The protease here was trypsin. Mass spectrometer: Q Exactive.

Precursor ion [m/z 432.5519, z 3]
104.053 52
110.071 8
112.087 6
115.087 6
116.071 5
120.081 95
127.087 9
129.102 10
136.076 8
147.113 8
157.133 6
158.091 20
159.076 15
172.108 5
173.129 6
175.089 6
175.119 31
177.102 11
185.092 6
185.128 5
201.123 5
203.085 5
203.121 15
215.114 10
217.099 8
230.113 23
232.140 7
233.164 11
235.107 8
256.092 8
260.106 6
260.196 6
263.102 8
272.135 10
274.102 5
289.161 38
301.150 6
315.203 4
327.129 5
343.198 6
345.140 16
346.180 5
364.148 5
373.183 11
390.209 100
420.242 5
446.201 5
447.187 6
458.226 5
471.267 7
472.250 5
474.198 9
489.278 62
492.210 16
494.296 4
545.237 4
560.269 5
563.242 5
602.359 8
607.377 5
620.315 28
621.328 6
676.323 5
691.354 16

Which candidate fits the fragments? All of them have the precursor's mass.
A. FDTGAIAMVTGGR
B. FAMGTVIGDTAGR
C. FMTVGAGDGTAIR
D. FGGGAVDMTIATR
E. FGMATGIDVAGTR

Answer: A
b and y ion matches: 12 for A, 2 for B, 1 for C, 1 for D and 1 for E.

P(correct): 0.99
Peak labels:
104.053  immonium M
112.087  immonium R-NH3
120.081  immonium F
157.133  internal-AI-CO
158.091  y1-NH3
159.076  internal-TG
173.129  internal-VT-CO
175.089  internal-AM-CO
175.119  y1
185.128  internal-AI
201.123  internal-VT
203.085  internal-AM
215.114  y2-NH3
230.113  internal-TGA
232.140  y2
235.107  a2
256.092  internal-DTG-H2O
263.102  b2
272.135  y3-NH3
274.102  internal-DTG
289.161  y3
343.198  internal-TGAI
345.140  internal-DTGA
346.180  y7++
364.148  b3
373.183  y4-NH3
390.209  y4
471.267  y5-H2O
472.250  y5-NH3
474.198  b5-H2O
489.278  y5
492.210  b5
620.315  y6
676.323  b7
691.354  y7